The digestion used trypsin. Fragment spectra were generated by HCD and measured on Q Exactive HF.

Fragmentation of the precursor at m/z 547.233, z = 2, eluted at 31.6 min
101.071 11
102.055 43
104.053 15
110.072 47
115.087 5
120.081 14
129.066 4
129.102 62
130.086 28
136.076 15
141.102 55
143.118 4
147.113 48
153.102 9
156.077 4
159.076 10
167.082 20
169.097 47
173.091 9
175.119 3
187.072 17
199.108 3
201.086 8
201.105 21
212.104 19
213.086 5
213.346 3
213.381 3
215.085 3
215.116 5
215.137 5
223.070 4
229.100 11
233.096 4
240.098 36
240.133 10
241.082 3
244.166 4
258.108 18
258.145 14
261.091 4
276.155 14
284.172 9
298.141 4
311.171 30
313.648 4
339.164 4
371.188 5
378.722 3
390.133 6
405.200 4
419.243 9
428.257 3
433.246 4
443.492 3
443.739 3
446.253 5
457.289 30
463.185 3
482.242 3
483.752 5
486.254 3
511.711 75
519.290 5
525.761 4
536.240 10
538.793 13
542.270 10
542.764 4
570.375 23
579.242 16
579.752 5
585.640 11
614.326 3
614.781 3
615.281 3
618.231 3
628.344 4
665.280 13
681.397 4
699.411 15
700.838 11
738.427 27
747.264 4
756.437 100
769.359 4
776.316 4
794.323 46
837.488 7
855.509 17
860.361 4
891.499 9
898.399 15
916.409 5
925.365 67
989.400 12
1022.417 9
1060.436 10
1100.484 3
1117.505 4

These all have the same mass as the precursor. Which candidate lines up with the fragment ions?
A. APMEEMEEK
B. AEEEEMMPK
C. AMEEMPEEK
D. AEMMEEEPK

A

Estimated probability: 99%
Peak annotations:
  147.113 y1
  276.155 y2
  405.200 y3
  536.240 y4
  665.280 y5
  794.323 y6
  925.365 y7
  463.185 y7++
  1022.417 y8
  511.711 y8++
  169.097 b2
  129.102 y1-H2O
  130.086 y1-NH3
  258.145 y2-H2O
  776.316 y6-H2O
  141.102 a2
  390.133 internal-MEE
  747.264 internal-PMEEME
  102.055 Imm-E
  104.053 Imm-M